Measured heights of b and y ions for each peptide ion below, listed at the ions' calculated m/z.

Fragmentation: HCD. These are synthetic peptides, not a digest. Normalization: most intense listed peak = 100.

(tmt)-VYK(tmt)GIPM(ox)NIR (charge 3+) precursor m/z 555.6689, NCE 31
(175.119 33) <y1>, (510.336 100) <b5++>, (646.334 17) <y5>, (668.884 17) <y9++>, (689.402 33) <b8++>
(745.944 17) <b9++>

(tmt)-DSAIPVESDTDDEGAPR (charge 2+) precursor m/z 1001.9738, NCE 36
(175.119 4) <y1>, (272.172 8) <y2>, (343.209 3) <y3>, (345.197 17) <b1>, (400.230 22) <y4>
(432.229 17) <b2>, (503.266 92) <b3>, (529.273 39) <y5>, (616.350 96) <b4>, (644.300 29) <y6>
(812.472 4) <b6>, (860.374 26) <y8>, (941.514 4) <b7>, (1062.433 13) <y10>, (1143.573 4) <b9>
(1191.476 3) <y11>, (1290.544 3) <y12>, (1359.648 3) <b11>, (1387.597 100) <y13>, (1474.675 8) <b12>
(1571.718 3) <y15>, (1658.750 8) <y16>

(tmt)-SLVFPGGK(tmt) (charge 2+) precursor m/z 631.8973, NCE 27
(317.202 13) <b1>, (367.724 2) <y5++>, (376.276 3) <y1>, (430.286 29) <b2>, (433.297 3) <y2>
(490.319 4) <y3>, (529.355 63) <b3>, (587.371 100) <y4>, (676.423 75) <b4>, (734.440 54) <y5>
(833.508 17) <y6>, (887.519 2) <b7>, (946.592 7) <y7>

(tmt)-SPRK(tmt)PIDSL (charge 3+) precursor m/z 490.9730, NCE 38
(132.102 50) <y1>, (219.134 67) <y2>, (285.682 50) <b3++>, (317.202 100) <b1>, (464.311 33) <b4++>
(544.298 33) <y5>, (570.356 33) <b3>, (577.858 67) <y8++>, (626.893 17) <b7++>

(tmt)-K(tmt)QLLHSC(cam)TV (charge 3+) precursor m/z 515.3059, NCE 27
(110.071 4) <imm(H)>, (118.086 3) <y1>, (219.134 30) <y2>, (294.218 2) <b1++>, (358.247 2) <b2++>
(379.165 14) <y3>, (414.789 7) <b3++>, (466.197 7) <y4>, (471.331 31) <b4++>, (539.860 100) <b5++>
(583.377 53) <b6++>, (603.255 3) <y5>, (663.392 30) <b7++>, (713.916 5) <b8++>, (941.655 2) <b4>

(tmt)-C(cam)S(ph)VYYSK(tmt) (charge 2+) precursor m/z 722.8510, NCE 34
(376.276 64) <y1>, (390.201 100) <b1>, (463.308 79) <y2>, (557.199 11) <b2>, (626.371 77) <y3>
(789.434 80) <y4>, (819.331 12) <b4>, (888.503 53) <y5>, (982.394 7) <b5>, (1055.501 4) <y6>

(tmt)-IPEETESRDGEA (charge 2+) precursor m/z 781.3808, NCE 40
(343.254 100) <b1>, (440.307 2) <b2>, (547.247 5) <y5>, (569.350 8) <b3>, (610.257 2) <y11++>
(634.279 39) <y6>, (643.825 10) <b9++>, (698.392 11) <b4>, (736.857 4) <b11++>, (763.322 4) <y7>
(799.440 6) <b5>, (864.369 16) <y8>, (928.482 9) <b6>, (993.412 15) <y9>, (1015.515 2) <b7>
(1122.455 9) <y10>, (1219.507 74) <y11>

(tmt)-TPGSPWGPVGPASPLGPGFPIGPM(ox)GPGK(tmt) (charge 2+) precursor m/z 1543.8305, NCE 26
(331.218 41) <b1>, (376.276 13) <y1>, (485.292 4) <b3>, (530.350 24) <y3>, (572.324 42) <b4>
(587.371 32) <y4>, (734.407 2) <y5>, (831.460 36) <y6>, (855.456 43) <b6>, (888.481 100) <y7>
(912.478 33) <b7>, (1001.565 5) <y8>, (1009.530 3) <b8>, (1088.095 4) <y21++>, (1098.618 98) <y9>
(1108.599 63) <b9>, (1116.606 6) <y22++>, (1165.620 27) <b10>, (1245.686 4) <y10>, (1301.688 5) <y25++>
(1302.708 4) <y11>, (1333.710 17) <b12>, (1378.725 25) <y27++>, (1399.760 21) <y12>, (1420.742 37) <b13>
(1456.782 23) <y13>, (1630.879 13) <b15>, (1666.919 15) <y15>, (1687.901 10) <b16>, (1753.951 4) <y16>
(1979.062 5) <y19>, (1989.043 5) <b19>